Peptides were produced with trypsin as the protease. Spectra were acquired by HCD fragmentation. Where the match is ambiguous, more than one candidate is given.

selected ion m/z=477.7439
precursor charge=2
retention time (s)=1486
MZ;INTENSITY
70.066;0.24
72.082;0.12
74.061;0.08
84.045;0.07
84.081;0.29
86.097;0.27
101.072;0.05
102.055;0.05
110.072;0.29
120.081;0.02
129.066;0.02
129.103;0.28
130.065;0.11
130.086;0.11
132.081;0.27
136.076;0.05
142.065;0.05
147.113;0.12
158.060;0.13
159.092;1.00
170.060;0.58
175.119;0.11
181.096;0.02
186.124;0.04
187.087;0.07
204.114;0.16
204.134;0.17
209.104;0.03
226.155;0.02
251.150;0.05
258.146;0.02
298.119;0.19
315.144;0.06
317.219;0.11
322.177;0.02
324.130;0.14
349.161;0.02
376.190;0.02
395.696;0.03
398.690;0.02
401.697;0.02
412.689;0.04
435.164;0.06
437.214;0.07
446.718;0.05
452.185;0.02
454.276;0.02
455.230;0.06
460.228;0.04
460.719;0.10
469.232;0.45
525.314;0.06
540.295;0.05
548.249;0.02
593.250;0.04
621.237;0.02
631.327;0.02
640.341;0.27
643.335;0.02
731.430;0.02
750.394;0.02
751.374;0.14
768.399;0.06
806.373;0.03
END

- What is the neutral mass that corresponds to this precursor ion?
  From (m/z − 1.00728) × 2 we get 953.473 Da.

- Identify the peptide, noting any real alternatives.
  WQDAHLGK (almost certain, 99%)

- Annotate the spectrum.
  147.113 y1, 204.134 y2, 317.219 y3, 454.276 y4, 525.314 y5, 640.341 y6, 768.399 y7, 315.144 b2, 129.103 y1-H2O, 130.086 y1-NH3, 186.124 y2-H2O, 750.394 y7-H2O, 751.374 y7-NH3, 376.190 y7-NH3^2+, 298.119 b2-NH3, 621.237 b5-NH3, 469.232 prec-NH3^2+, 209.104 AH internal, 251.150 HL internal, 324.130 DAH internal, 437.214 DAHL internal, 452.185 QDAH internal, 84.045 imm. Q-NH3, 84.081 imm. K-NH3, 86.097 imm. L/I, 101.072 imm. Q, 110.072 imm. H, 159.092 imm. W

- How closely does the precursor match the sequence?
  With a calculated m/z of 477.7432, the error comes to +1.4 ppm.

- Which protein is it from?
  DNA-directed RNA polymerase I subunit RPA1 (POLR1A, O95602), residues 846 to 853.

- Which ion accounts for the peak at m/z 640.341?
  The peak at m/z 640.341 comes from y6, that is, the last 6 residues (DAHLGK), charge 1+.

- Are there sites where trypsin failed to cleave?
  No site was missed.